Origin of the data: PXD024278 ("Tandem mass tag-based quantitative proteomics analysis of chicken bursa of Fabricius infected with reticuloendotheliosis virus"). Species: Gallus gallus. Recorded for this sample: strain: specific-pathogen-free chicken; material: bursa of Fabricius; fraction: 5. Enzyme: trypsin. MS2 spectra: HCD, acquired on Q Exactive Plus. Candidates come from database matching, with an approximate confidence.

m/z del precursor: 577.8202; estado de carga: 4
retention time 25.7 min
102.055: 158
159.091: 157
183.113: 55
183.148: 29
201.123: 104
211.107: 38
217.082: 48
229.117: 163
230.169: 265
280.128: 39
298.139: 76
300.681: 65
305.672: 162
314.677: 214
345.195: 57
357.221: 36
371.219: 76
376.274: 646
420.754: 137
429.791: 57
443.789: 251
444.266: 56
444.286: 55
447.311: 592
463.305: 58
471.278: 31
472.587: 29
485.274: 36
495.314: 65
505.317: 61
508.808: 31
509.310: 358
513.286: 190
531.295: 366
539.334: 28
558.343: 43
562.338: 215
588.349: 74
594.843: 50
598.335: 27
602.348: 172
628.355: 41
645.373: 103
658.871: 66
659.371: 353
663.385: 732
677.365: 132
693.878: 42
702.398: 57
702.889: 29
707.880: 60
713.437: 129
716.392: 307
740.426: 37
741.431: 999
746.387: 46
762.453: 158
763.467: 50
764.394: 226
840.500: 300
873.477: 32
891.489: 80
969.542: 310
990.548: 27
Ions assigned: y1 +K(tmt) at 376.274, y2 +E at 505.317, y3 +G at 562.338, y4 +D at 677.365, y5 +S at 764.394, b4²⁺ at 443.789, b5²⁺ +M at 509.310, b6²⁺ +W at 602.348, b7²⁺ +N at 659.371, b8²⁺ +N at 716.392, y5-H2O at 746.387, b8-NH3²⁺ at 707.880, E immonium at 102.055, W immonium at 159.091, whole tag at 230.169
Potential peptides:
1. (tmt)-K(tmt)LGEMWNNLSDGEK(tmt)	0.99
Calculated monoisotopic mass: 2307.2502 Da | Mass error: +0.7 ppm | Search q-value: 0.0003 | Order taken from the database: K1-E4
Probably co-isolated: (tmt)-DVSPIVEVSEAK(tmt), charge 3, m/z 577.67; its peaks: b2 at 444.266, y2 at 447.311, b3 at 531.295, y4 at 663.385, b5 at 741.431, y5 at 762.453, b6 at 840.500, y6 at 891.489, b7 at 969.542